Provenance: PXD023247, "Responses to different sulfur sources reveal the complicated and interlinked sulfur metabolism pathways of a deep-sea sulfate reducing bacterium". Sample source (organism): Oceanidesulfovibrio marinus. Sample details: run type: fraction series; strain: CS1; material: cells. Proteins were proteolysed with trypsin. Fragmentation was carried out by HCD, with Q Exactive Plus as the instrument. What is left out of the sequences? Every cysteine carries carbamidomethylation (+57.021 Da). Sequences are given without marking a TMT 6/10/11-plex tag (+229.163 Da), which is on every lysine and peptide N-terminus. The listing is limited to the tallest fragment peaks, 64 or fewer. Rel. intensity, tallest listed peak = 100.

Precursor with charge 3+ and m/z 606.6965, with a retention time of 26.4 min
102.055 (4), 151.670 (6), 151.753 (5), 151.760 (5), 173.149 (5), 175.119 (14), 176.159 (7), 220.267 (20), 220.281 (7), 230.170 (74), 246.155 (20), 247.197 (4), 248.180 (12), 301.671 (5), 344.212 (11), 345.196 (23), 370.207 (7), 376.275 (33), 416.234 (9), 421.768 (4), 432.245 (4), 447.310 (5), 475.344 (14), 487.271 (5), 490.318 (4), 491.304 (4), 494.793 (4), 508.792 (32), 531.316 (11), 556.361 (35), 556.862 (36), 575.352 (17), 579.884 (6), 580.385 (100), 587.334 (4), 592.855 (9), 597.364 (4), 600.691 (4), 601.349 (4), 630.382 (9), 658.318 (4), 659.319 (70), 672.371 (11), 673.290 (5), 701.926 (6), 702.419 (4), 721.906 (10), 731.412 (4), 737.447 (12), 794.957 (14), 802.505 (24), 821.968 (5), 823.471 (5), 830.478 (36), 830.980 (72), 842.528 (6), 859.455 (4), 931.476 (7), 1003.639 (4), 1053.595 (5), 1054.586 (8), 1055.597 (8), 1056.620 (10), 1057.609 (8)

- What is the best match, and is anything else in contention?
  DAAGDKPVMVK
Est. probability: 99%

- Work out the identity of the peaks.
    230.170 whole tag
  345.196 b_1
  376.275 y_1
  416.234 b_2
  475.344 y_2
  487.271 b_3
  508.792 b_6++
  580.385 y_6++
  600.691 precursor-H2O+++
  601.349 internal AGDK
  659.319 b_5
  672.371 b_9++
  701.926 y_9++
  721.906 b_10++
  737.447 y_10++
  802.505 y_5

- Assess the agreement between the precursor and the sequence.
  That is an error of -0.7 ppm, since the calculated m/z is 606.6969.

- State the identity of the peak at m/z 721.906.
  Identity of m/z 721.906: b_10++ - the first 10 residues (DAAGDKPVMV), charge 2+.

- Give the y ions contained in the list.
  y1, y2, y5, y6, y9 and y10.

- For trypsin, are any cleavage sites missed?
  Zero missed sites.